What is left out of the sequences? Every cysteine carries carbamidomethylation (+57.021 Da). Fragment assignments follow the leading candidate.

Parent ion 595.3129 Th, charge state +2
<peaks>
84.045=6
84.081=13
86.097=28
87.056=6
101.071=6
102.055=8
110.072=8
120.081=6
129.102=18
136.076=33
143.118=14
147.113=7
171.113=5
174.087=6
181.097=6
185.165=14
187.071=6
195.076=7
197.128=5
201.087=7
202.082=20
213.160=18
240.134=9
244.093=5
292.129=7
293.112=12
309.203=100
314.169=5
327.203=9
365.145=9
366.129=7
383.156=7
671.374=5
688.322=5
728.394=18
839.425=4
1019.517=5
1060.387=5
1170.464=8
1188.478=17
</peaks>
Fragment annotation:
y(1) +K 147.11
y(7) 671.37
y(8) +G 728.39
y(10) +YQ 1019.52
b(2) +AV 171.11
y(1)-H2O 129.10
y(9)-NH3 839.43
a(2) 143.12
imm(Q-NH3) 84.05
imm(K-NH3) 84.08
imm(Q) 101.07
imm(Y) 136.08
Peptide candidates:
- AVYQGPGSSPVK: 0.90
Mods: none; Calculated mass: 1188.6139 Da; Error: -2.2 ppm; Bond coverage: 4 of 11; Neutral mass: 1188.611 Da; Order not shown by the fragments: A1-V2, Y3-Q4, P6-V11

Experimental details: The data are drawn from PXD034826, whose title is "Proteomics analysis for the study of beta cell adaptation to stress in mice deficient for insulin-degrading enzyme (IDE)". Sample origin: Mus musculus. The study asks how deficiency of insulin-degrading enzyme (IDE) affects protein homeostasis and the unfolded protein response in pancreatic beta cells. Islets from three IDE knockout and three wild-type non-obese diabetic (NOD) mice were compared by label-free proteomics, each sample injected three times. The sample: strain: NOD; material: pancreatic islets. The proteins were cleaved with trypsin. The instrument used was timsTOF. Peaks come from MaxQuant's processed lists, in which most multiply charged fragments are given as 1+.